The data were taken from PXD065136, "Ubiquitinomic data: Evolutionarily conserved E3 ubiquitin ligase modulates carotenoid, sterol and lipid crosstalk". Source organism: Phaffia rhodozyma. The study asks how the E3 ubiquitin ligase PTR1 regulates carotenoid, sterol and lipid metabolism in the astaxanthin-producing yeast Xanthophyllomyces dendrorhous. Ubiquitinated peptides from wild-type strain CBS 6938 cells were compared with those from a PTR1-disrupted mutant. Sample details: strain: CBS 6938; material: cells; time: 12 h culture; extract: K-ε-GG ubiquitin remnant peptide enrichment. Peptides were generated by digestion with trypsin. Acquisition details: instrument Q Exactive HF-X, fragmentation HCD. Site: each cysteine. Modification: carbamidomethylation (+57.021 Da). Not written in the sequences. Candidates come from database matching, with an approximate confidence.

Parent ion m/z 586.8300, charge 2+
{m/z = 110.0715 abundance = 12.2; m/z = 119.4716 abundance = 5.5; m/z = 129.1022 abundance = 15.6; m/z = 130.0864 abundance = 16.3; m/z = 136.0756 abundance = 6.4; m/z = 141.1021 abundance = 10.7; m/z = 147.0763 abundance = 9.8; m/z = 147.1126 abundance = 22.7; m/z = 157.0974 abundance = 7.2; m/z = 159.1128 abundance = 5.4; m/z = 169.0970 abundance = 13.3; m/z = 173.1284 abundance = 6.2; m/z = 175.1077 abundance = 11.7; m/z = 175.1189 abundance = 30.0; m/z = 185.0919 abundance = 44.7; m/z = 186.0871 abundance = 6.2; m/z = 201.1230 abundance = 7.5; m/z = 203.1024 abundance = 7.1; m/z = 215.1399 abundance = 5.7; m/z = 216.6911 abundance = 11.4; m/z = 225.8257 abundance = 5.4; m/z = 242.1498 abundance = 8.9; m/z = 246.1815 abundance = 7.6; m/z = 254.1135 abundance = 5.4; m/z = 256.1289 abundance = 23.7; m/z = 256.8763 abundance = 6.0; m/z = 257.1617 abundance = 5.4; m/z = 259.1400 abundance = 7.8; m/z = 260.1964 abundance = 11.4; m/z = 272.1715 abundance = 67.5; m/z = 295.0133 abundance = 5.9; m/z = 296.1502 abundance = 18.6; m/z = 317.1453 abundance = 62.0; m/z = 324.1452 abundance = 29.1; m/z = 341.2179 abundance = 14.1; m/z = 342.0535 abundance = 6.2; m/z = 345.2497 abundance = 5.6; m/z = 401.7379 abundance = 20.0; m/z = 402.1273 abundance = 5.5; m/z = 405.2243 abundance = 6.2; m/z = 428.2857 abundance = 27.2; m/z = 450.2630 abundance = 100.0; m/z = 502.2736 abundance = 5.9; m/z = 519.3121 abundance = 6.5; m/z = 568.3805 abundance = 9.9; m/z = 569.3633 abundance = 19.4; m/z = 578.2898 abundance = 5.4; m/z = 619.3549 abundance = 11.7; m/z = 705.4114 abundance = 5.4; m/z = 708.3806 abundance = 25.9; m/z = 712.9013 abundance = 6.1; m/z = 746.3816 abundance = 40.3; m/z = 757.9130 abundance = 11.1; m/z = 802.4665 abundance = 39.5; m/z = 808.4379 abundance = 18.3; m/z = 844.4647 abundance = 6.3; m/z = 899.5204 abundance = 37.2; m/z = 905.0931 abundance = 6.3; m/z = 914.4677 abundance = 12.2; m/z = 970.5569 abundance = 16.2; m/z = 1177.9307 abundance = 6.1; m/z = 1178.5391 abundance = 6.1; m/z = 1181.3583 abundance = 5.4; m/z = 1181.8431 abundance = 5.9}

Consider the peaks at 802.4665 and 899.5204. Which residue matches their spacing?
Observed 97.0539, residue mass 97.0528, matched to proline (P).

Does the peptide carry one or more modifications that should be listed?
No, none to report.

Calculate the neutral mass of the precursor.
1171.645 Da, which is the difference m/z − 1.00728 multiplied by 2.

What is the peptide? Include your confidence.
1) TTAPPSVTASLK (prob. 0.99)

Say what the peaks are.
129.1022 y1-H2O
130.0864 y1-NH3
147.1126 y1
175.1077 a2
185.0919 b2-H2O
203.1024 b2
256.1289 b3-H2O
260.1964 y2
401.7379 y8^2+
450.2630 y9^2+
519.3121 y5
705.4114 y7
802.4665 y8
899.5204 y9
970.5569 y10

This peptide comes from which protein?
Elongator complex protein 4 (A0A0F7SVI8), residues 397 to 408.

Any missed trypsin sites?
It has none.